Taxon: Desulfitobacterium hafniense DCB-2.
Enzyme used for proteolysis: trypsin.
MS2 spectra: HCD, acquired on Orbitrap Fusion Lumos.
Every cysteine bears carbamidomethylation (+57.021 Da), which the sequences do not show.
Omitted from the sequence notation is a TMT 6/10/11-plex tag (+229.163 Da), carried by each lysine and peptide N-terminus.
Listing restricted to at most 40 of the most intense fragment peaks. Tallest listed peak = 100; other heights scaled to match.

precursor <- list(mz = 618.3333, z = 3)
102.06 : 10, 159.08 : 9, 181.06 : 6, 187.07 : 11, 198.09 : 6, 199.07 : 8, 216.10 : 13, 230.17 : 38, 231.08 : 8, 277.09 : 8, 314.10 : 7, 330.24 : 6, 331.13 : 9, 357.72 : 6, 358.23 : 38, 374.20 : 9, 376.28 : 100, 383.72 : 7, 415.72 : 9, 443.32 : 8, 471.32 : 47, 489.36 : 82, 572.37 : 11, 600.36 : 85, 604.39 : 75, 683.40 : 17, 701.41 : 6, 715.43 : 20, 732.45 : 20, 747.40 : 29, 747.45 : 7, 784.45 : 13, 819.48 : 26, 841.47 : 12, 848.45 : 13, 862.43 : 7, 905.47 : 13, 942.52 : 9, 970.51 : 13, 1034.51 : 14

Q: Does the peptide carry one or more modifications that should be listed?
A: Yes, the peptide bears oxidation on M4.

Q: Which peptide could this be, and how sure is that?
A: QLEM(ox)TGESQDLK
Confidence: high, 99%

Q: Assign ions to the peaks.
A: 102.06 immonium E, 159.08 int(TG), 187.07 int(GE), 198.09 int(SQ-H2O), 216.10 int(SQ), 230.17 tag ion, 277.09 int(EM(ox)), 330.24 a1, 331.13 int(SQD), 357.72 y4-H2O^2+, 358.23 b1, 376.28 y1, 443.32 a2, 471.32 b2, 489.36 y2, 572.37 a3, 600.36 b3, 604.39 y3, 683.40 b4-CH4SO, 715.43 y4-NH3, 732.45 y4, 747.40 b4, 784.45 b5-CH4SO, 819.48 y5, 841.47 b6-CH4SO, 848.45 b5, 905.47 b6, 970.51 b7-CH4SO, 1034.51 b7

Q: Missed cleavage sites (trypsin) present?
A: There are none.